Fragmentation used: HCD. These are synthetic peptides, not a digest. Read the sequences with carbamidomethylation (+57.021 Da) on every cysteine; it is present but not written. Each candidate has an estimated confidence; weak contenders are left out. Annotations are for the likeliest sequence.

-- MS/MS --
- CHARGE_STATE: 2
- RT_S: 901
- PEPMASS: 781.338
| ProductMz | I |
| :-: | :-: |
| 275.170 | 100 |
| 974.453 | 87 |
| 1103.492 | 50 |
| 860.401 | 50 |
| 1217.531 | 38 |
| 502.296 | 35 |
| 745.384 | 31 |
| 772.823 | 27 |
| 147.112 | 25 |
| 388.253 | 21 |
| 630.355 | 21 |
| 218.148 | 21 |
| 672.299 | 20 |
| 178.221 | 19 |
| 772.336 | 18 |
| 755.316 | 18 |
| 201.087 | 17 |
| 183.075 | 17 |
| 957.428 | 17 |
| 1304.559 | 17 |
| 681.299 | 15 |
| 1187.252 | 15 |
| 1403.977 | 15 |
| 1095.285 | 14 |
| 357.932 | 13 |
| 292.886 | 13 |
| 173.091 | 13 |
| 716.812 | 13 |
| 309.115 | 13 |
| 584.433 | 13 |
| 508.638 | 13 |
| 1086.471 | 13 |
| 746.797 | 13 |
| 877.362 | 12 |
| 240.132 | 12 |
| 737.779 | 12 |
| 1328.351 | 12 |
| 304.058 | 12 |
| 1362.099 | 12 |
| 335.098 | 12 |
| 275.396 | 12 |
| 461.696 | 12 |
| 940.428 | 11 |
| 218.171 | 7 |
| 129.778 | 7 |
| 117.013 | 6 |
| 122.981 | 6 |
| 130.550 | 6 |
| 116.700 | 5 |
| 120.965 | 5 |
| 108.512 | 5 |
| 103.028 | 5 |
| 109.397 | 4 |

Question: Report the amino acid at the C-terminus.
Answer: K, that is, lysine.

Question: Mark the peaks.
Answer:
* 147.112 = y1
* 218.148 = y2
* 275.170 = y3
* 388.253 = y4
* 502.296 = y5
* 630.355 = y6
* 745.384 = y7
* 860.401 = y8
* 974.453 = y9
* 1103.492 = y10
* 1217.531 = y11
* 1304.559 = y12
* 681.299 = y13^2
* 716.812 = y14^2
* 201.087 = b2
* 957.428 = y9-17
* 1086.471 = y10-17
* 672.299 = y13-18^2
* 183.075 = b2-18
* 173.091 = a2
* 772.336 = parent-18^2
* 772.823 = parent-17^2

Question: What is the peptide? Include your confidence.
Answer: EAGSNENDDQNLGAK
Reliability: 99%

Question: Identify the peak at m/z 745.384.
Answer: At m/z 745.384 the ion is y7, which denotes the last 7 residues (DQNLGAK), charge 1+.

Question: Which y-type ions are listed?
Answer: y1, y2, y3, y4, y5, y6, y7, y8, y9, y10, y11, y12, y13 and y14.

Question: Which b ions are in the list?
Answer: b2.

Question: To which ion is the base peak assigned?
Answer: Assignment for m/z 275.170: y3, i.e. the last 3 residues (GAK), charge 1+.